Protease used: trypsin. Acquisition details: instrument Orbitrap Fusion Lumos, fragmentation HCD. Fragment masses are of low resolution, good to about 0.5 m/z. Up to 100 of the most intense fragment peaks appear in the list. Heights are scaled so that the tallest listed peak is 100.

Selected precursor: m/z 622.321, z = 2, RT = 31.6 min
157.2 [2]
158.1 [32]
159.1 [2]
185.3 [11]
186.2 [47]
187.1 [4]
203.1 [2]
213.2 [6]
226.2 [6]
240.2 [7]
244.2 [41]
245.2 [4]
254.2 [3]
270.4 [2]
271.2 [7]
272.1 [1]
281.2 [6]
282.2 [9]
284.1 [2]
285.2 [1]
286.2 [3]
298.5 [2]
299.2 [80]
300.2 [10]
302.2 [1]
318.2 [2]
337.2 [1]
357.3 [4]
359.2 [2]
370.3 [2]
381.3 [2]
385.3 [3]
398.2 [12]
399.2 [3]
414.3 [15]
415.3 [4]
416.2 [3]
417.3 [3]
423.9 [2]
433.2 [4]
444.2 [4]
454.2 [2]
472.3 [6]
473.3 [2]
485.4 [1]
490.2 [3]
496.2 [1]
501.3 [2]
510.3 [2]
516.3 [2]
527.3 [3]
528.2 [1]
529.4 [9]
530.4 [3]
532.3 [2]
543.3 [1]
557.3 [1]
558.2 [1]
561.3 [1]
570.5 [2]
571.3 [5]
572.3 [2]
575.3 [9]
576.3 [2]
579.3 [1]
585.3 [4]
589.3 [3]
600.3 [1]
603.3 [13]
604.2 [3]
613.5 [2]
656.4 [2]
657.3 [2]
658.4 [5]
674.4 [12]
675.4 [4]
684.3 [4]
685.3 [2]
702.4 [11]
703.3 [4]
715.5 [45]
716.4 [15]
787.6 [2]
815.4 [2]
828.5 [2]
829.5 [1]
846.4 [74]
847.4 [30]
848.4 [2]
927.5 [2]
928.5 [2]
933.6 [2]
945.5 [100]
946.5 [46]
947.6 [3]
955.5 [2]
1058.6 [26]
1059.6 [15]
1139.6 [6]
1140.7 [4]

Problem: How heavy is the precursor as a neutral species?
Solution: With 1.00728 as the proton mass, (m/z − 1.00728) × 2 = 1242.627 Da.

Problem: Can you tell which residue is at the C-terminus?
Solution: Lysine (K).

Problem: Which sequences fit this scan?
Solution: NAIVMGEDGLPK
Confidence in the match: firm
Next best: nothing close

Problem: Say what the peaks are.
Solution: 158.1 a2; 186.2 b2; 226.2 y2-18; 244.2 y2; 271.2 a3; 281.2 b3-18; 282.2 b3-17; 299.2 b3; 357.3 y3; 370.3 a4; 381.3 b4-17; 398.2 b4; 399.2 b4 iso1; 414.3 y4; 415.3 y4 iso1; 423.9 y8(2+); 529.4 y5 or b5; 658.4 y6; 715.5 y7; 716.4 y7 iso1; 846.4 y8; 847.4 y8 iso1; 927.5 y9-18; 945.5 y9; 946.5 y9 iso1; 1058.6 y10; 1059.6 y10 iso1

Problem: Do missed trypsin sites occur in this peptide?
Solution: Zero.

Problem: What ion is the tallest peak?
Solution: m/z 945.5 is due to y9, that is, the last 9 residues (VMGEDGLPK), charge 1+.

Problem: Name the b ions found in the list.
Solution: b2, b3 and b4.

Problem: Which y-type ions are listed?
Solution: y2, y3, y4, y6, y7, y8, y9 and y10.